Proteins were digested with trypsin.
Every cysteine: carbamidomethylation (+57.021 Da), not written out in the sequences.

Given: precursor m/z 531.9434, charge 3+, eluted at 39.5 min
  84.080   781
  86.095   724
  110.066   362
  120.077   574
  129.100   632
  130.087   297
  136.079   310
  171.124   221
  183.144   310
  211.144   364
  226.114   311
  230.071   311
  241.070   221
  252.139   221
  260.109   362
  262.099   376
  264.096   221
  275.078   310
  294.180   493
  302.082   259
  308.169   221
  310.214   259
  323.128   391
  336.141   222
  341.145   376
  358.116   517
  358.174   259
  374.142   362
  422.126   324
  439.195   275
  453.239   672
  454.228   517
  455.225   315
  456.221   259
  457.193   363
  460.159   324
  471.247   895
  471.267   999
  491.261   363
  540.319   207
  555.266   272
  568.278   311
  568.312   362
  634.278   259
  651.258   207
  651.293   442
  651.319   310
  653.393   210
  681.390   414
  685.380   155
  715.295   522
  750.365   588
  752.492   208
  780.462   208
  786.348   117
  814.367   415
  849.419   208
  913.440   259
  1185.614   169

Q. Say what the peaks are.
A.
y2+ +FK: 294.180
y4+ +NM[Oxidation]: 555.266
y5+ +C: 715.295
y6+ +V: 814.367
y7+ +V: 913.440
b2+ +DN: 230.071
b3+ +K: 358.174
b4+ +L: 471.247
b5+ +P: 568.312
b6+ +I: 681.390
b7+ +V: 780.462
y1-H2O+: 129.100
y1-NH3+: 130.087
y4-CH4SO+: 491.261
y5-CH4SO+: 651.293
y6-CH4SO+: 750.365
b3-NH3+: 341.145
b4-H2O+: 453.239
b4-NH3+: 454.228
a5+: 540.319
a6+: 653.393
PIV internal: 310.214
K-NH3 immonium: 84.080
L/I immonium: 86.095
b4-NH3+ isotope: 455.225

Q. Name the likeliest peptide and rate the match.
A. DNKLPIVVCNM[Oxidation]FK [secure]

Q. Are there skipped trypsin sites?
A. Cleavage was missed after K3, for a total of 1.

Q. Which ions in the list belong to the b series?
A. b2, b3, b4, b5, b6 and b7.

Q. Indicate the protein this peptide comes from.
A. Uridylate kinase (pyrH, P56106, Helicobacter pylori), residues 209 to 221.